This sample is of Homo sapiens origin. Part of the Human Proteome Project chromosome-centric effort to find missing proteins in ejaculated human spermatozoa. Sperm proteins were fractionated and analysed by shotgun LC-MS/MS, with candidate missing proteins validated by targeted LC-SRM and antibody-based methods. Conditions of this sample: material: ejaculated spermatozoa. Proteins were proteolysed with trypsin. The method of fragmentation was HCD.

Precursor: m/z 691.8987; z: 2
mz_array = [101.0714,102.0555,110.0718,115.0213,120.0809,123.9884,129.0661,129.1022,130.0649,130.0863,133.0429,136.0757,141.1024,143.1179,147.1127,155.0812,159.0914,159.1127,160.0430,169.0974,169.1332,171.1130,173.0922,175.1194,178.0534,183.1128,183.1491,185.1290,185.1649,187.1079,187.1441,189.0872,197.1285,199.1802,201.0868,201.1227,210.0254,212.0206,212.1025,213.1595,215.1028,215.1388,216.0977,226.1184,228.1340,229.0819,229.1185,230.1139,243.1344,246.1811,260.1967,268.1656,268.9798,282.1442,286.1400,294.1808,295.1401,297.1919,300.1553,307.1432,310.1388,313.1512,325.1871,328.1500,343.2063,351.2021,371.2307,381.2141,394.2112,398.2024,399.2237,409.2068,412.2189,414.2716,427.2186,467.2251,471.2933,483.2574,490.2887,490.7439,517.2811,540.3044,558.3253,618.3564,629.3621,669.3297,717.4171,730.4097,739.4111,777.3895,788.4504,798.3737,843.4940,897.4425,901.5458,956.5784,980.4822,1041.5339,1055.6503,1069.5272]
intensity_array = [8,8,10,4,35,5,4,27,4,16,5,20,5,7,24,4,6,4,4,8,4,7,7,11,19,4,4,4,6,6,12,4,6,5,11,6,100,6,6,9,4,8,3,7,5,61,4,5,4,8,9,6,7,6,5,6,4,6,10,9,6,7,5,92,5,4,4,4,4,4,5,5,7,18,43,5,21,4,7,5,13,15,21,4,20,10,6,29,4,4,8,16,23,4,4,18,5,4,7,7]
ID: (+42.01)-ADVVLLTASGPAVK 0.99
Mods: acetylation on the N-terminus
Elemental formula: C62H107N15O20
Calculated mass: 1381.7817 Da
Error: +0.8 ppm
Cleavages seen: 11 of 13
Source protein: L-amino-acid oxidase (IL4I1, Q96RQ9)
Organism: Homo sapiens
Measured neutral mass: 1381.783 Da
Order not shown by the fragments: A1-D2, P11-A12
What each peak is:
328.1500 b3+
229.0819 b2+
427.2186 b4+
730.4097 y8+
129.1022 y1-H2O+
147.1127 y1+
843.4940 y9+
558.3253 y6+
471.2933 y5+
629.3621 y7+
414.2716 y4+
956.5784 y10+
130.0863 y1-NH3+
540.3044 b5+
187.1441 internal-LT-CO
201.0868 a2+
300.1553 a3+
213.1595 internal-VL
246.1811 y2+
215.1388 internal-LT
169.0974 internal-PA
226.1184 internal-GPA
1055.6503 y11+
313.1512 internal-ASGP
171.1130 internal-AV
173.0922 internal-TA
143.1179 internal-AV-CO
185.1649 internal-VL-CO
187.1079 internal-DV-CO
268.1656 internal-PAV
310.1388 b3-H2O+
197.1285 internal-LT-H2O
399.2237 a4+
325.1871 internal-GPAV
141.1024 internal-PA-CO
409.2068 b4-H2O+
215.1028 internal-DV
155.0812 internal-GP
216.0977 internal-ASG